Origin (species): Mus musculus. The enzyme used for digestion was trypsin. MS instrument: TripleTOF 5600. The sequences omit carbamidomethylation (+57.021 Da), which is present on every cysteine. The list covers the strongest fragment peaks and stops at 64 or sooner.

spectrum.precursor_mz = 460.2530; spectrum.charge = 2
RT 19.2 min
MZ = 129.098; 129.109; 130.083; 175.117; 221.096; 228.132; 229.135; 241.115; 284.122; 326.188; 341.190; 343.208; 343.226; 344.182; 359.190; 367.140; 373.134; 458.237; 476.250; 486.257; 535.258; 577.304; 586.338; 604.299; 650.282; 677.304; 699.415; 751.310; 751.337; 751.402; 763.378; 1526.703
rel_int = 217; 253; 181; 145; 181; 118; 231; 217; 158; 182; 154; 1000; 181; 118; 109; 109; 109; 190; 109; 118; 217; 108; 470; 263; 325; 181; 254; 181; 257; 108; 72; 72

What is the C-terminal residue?
That is arginine (R).

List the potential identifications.
  GYLKDPAR: 0.99

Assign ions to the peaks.
y1 175.12; b2 221.10; y3-NH3 326.19; y3 343.21; y4 458.24; b5 577.30; y5 586.34; y6 699.42

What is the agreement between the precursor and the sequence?
The theoretical value, m/z 460.2534, yields a relative error of -0.9 ppm.

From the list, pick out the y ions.
y1, y3, y4, y5 and y6.